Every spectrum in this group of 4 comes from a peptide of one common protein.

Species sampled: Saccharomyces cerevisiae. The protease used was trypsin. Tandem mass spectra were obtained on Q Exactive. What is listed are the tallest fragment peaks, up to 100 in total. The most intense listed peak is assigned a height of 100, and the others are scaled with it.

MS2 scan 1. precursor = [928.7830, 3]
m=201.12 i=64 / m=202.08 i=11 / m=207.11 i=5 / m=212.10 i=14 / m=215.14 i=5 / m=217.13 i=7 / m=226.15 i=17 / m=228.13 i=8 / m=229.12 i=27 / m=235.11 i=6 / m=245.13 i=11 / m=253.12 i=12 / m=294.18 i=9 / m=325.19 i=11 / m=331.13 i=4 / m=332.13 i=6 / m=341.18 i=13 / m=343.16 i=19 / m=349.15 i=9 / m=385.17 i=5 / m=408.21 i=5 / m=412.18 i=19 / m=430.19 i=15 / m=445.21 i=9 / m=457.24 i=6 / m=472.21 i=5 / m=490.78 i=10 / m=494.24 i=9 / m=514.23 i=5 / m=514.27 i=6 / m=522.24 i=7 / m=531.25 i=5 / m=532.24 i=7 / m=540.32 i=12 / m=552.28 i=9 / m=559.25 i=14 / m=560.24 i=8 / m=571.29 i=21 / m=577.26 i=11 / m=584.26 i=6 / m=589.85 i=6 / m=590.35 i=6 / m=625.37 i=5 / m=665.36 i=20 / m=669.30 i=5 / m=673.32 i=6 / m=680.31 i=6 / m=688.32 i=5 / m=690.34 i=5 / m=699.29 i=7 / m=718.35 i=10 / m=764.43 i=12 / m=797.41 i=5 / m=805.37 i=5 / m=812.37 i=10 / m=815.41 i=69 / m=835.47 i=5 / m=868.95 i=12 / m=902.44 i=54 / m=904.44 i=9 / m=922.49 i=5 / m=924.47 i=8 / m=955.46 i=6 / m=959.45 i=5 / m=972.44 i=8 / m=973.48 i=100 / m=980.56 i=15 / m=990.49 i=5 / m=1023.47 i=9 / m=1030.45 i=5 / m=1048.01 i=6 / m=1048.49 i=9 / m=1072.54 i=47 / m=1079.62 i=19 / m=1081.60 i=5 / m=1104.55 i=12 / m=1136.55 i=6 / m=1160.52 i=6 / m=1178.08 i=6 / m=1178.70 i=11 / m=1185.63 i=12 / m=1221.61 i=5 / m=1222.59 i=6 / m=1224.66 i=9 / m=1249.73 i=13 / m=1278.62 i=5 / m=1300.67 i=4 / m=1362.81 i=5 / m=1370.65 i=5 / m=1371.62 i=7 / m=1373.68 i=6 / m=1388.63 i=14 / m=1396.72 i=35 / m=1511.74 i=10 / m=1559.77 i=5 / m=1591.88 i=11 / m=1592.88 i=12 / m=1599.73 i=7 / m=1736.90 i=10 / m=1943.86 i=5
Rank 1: DLNSFLDDQPKDPNLVASPFGGYFK [fairly high, 90%]
Peak assignments:
mz,ion
973.48,y9
815.41,y7
201.12,a2
902.44,y8
1072.54,y10
1396.72,y13
229.12,b2
571.29,y5
665.36,int(PKDPNL)
343.16,b3
412.18,b4-H2O
226.15,int(PK)
430.19,b4
1388.63,b12
559.25,b5-H2O
212.10,int(PN)
341.18,int(PKD)
1104.55,y20++
868.95,y16++
1185.63,y11
325.19,int(PNL)
577.26,b5
202.08,int(NS)
245.13,int(PF)
1511.74,y14
718.35,y6
1736.90,y16
349.15,int(NSF)
552.28,int(PKDPN)
294.18,y2
924.47,y17-NH3++
228.13,int(LN)
560.24,b5-NH3
522.24,int(PFGGY)
1599.73,b14
217.13,int(PF-CO)
457.24,y3
1048.01,y19++
235.11,int(SF)
955.46,y9-H2O
673.32,b6-NH3
1178.08,y21++
514.27,y4
805.37,b7
690.34,b6
408.21,y7++
990.49,y18++
1221.61,y22++
669.30,int(PFGGYF)
207.11,int(SF-CO)
1030.45,b9-H2O
1278.62,y23++

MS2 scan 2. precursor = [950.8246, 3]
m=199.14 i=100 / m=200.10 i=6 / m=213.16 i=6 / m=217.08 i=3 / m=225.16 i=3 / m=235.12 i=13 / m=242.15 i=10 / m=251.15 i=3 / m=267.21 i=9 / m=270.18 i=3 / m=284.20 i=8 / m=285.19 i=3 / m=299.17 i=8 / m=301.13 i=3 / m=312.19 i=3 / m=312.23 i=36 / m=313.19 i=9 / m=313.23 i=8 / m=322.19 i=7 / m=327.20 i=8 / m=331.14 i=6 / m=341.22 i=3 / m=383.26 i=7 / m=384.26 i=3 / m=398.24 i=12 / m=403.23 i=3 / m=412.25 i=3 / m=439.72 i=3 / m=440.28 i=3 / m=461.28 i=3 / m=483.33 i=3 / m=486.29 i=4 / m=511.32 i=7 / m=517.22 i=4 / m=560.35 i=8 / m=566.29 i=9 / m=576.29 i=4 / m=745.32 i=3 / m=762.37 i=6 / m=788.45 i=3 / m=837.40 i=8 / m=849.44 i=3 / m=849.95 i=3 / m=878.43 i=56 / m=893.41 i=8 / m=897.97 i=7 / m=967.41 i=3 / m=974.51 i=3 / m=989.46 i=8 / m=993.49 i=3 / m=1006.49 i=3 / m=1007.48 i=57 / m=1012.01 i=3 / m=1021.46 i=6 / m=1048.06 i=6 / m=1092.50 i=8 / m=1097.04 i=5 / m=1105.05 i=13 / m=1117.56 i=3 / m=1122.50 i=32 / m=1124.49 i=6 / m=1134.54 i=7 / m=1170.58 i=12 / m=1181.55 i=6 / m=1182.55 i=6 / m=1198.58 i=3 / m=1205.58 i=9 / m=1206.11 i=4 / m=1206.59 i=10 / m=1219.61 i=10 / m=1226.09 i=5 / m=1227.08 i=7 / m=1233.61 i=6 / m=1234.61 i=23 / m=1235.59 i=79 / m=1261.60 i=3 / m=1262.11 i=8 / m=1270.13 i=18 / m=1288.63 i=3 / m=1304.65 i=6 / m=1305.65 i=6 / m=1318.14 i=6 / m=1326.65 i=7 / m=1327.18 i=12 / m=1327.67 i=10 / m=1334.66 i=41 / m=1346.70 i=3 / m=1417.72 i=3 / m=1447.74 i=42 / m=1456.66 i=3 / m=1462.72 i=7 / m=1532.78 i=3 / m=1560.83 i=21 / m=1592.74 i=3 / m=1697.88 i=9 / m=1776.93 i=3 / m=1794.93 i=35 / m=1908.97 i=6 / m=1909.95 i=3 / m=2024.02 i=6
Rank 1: VVIAGAMWNNPHLLVLDEPTNYLDR [high, 99%]
Peak assignments:
mz,ion
199.14,b2
1235.59,y10
1007.48,y8
878.43,y7
1447.74,y12
1334.66,y11
312.23,b3
1794.93,y15
1122.50,y9
1234.61,y21++
1560.83,y13
1270.13,y22++
235.12,int(PH)
1105.05,y18++
1170.58,y19++
242.15,int(IAG)
1697.88,y14
566.29,y4
313.19,int(IAGA)
989.46,y8-H2O
1262.11,y22-NH3++ isotope
284.20,int(VIA)
511.32,b6
897.97,y15++
383.26,b4
1326.65,y23++
1908.97,y16
213.16,int(VI)
331.14,int(AGAM)
200.10,int(AGA)
1318.14,y23-NH3++
1226.09,y21-NH3++
439.72,y7++
403.23,y3
440.28,b5
483.33,a6
849.44,y14++
461.28,int(PHLL)
251.15,int(HL)
1012.01,y17++
1261.60,y22-NH3++
341.22,int(VIAG)
301.13,int(WN)
1776.93,y15-H2O

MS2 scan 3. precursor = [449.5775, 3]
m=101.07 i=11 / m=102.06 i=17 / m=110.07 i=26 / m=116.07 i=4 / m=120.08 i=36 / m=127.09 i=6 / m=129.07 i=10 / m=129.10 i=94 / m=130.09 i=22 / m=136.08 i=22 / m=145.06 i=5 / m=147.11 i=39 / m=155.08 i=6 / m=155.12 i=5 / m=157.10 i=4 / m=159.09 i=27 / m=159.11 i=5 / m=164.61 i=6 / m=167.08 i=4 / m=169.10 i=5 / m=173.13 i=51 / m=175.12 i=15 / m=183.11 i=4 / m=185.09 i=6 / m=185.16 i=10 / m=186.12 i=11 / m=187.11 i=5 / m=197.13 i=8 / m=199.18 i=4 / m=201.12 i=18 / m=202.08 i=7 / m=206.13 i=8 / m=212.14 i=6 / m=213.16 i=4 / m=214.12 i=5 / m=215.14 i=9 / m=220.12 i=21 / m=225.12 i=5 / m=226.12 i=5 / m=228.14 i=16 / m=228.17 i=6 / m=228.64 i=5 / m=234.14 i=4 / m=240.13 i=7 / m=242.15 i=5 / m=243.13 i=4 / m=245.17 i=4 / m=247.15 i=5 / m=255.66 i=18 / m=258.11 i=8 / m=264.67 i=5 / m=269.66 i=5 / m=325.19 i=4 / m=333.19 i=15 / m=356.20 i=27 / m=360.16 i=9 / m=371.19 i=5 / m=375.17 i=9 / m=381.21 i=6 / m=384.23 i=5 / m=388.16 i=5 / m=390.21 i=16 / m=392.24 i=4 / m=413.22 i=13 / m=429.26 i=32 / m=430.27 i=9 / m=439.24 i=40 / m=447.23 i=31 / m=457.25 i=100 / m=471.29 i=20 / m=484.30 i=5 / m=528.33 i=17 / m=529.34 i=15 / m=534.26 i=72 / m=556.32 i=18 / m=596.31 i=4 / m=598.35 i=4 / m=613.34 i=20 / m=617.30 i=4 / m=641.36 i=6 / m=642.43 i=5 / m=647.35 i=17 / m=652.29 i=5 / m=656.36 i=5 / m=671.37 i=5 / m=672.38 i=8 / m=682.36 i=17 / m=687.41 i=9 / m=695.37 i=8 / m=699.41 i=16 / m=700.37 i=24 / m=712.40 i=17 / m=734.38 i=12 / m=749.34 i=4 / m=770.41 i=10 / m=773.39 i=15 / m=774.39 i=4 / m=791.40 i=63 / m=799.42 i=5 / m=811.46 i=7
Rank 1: RAQTVGSLSGGWK [high, 99%]
Peak assignments:
mz,ion
457.25,b4
129.10,y1-H2O
534.26,y5
791.40,y8
173.13,int(TV-CO)
439.24,b4-H2O
147.11,y1
429.26,a4
447.23,y4
159.09,imm(W)
356.20,b3
700.37,b7
130.09,y1-NH3
220.12,b4-H2O++
613.34,b6
556.32,b5
201.12,int(TV)
647.35,y6
682.36,b7-H2O
528.33,a5
228.14,b2
390.21,y3
333.19,y2
773.39,y8-H2O
734.38,y7
101.07,imm(Q)
672.38,a7
202.08,int(SGG)
145.06,int(GS)
388.16,int(SGGW)
269.66,b5-H2O++
596.31,b6-NH3
183.11,int(TV-H2O)
157.10,int(VG)

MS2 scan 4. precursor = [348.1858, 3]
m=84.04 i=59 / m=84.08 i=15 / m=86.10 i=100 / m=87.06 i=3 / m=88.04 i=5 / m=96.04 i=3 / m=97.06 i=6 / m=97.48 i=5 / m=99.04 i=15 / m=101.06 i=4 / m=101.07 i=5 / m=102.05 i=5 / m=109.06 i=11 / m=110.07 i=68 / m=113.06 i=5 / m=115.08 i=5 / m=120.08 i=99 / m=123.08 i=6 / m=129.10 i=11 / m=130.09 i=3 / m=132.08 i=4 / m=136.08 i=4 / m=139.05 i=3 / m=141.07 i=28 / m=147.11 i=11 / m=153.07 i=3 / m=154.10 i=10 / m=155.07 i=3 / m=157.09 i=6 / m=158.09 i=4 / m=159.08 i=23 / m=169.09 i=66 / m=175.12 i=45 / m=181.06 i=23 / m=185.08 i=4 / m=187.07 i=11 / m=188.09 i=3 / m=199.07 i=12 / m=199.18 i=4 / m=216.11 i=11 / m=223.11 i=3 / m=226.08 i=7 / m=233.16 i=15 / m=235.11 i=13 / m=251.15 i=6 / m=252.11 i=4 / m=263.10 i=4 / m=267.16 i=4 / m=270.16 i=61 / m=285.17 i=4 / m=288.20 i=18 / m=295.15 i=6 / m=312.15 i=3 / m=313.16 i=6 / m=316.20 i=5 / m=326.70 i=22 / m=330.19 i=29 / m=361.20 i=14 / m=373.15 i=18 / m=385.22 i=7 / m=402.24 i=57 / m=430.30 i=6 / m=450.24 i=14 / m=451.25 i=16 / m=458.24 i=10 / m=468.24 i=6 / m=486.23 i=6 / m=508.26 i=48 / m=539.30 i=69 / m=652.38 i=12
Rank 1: QDFIHNLR [high, 99%]
Peak assignments:
mz,ion
86.10,imm(L/I)
120.08,imm(F)
539.30,y4
110.07,imm(H)
270.16,y4++
84.04,imm(Q-NH3)
402.24,y3
175.12,y1
326.70,y5++
288.20,y2
373.15,b3-H2O
235.11,int(DF-CO)
652.38,y5
385.22,y3-NH3
226.08,b2-H2O
486.23,b4-H2O
251.15,int(IH)
88.04,imm(D)
101.07,a1
158.09,y1-NH3
267.16,y6+++
252.11,int(HN)
263.10,int(DF)
312.15,b5-H2O++
87.06,imm(N)

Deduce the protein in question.
[NU+] prion formation protein 1 (NEW1, Q08972).

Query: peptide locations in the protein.
DLNSFLDDQPKDPNLVASPFGGYFK (8-32), QDFIHNLR (547-554), RAQTVGSLSGGWK (681-693), VVIAGAMWNNPHLLVLDEPTNYLDR (1041-1065).

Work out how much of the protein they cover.
Coverage by residue: 71 of 1196 (6%).